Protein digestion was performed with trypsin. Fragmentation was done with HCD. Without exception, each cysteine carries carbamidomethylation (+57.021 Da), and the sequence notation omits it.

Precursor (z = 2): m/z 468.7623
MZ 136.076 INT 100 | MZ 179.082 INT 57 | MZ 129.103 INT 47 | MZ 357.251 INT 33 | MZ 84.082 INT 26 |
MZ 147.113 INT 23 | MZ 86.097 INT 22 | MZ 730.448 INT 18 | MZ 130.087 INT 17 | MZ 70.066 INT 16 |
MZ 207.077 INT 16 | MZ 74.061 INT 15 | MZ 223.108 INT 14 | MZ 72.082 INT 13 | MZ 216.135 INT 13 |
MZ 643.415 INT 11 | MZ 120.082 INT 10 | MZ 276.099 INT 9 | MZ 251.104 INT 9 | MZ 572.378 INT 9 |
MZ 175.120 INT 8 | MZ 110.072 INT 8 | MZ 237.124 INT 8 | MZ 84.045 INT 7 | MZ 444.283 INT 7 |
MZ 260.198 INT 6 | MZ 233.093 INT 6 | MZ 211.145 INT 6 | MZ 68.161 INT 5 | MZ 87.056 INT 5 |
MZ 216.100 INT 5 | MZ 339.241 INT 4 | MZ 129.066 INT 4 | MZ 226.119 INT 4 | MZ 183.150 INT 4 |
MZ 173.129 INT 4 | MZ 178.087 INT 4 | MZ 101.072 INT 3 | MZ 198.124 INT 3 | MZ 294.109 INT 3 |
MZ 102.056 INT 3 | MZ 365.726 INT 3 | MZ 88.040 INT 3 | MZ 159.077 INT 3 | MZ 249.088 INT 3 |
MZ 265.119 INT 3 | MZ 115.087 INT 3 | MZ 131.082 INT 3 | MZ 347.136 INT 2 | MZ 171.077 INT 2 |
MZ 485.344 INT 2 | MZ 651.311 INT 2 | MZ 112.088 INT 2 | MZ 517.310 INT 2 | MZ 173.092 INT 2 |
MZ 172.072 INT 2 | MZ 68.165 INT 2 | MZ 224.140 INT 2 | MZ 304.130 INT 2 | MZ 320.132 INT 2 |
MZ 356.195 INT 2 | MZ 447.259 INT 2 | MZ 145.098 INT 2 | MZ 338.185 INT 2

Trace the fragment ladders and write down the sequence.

The precursor ion (m/z 468.7623, charge 2+) has a neutral mass of 935.510 Da.

The y series is read from the C-terminus and starts from water plus a proton (19.018):
y1 147.113: +128.095 = K
y2 260.198: +113.085 = L/I
y3 357.251: +97.053 = P
y4 485.344: +128.093 = K
y5 572.378: +87.034 = S
y6 643.415: +71.037 = A
y7 730.448: +87.033 = S
Whole peptide (MH+) minus the last y ion: 206.07 = Y with the terminal +43.01

b ions read from the N-terminal end; the starting point is a proton (1.007):
b1 207.077: +206.070 = Y with the terminal +43.01
b2 294.109: +87.032 = S

Matched to (carb)-YSASKPLK, 935.508 Da calc. Note that the steps do not separate L from I.

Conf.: 99%
What each peak is:
147.11,y1
260.20,y2
357.25,y3
485.34,y4
572.38,y5
643.42,y6
730.45,y7
365.73,y7 2+
207.08,b1
294.11,b2
129.10,y1-H2O
130.09,y1-NH3
339.24,y3-H2O
276.10,b2-H2O
347.14,b3-H2O
179.08,a1
131.08,internal-SA-CO
159.08,internal-SA
183.15,internal-PL-CO
198.12,internal-SK-H2O
211.15,internal-PL
216.14,internal-SK
70.07,Imm-P
84.08,Imm-K-NH3
86.10,Imm-L/I
136.08,Imm-Y